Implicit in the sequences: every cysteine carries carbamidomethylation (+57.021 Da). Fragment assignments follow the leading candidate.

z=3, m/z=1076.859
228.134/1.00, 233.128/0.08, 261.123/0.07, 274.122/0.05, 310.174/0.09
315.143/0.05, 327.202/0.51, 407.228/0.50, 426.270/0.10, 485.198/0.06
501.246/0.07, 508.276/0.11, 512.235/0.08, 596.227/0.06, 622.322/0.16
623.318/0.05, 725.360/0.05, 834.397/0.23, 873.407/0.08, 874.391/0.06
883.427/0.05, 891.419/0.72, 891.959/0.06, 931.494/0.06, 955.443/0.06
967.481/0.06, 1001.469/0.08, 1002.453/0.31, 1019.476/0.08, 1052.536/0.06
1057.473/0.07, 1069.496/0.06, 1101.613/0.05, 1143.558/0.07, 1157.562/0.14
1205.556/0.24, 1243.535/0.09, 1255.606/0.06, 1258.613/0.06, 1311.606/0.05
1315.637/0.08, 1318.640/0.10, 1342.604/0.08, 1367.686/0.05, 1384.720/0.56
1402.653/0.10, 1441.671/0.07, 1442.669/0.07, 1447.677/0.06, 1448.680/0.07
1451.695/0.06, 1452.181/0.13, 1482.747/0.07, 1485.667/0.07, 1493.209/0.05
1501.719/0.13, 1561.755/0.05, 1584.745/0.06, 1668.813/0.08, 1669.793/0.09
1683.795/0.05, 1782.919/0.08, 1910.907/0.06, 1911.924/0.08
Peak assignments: -
Top hit: unassigned
Measured neutral mass: 3227.555 Da

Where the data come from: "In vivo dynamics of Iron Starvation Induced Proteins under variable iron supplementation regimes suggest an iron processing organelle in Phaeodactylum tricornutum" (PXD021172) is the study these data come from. This one is from Phaeodactylum tricornutum. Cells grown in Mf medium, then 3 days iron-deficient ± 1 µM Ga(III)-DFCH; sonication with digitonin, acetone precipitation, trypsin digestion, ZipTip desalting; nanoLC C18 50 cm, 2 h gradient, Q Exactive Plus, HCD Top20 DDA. Recorded for this sample: material: cells. Enzyme: trypsin. Note that the instrument was Q Exactive Plus.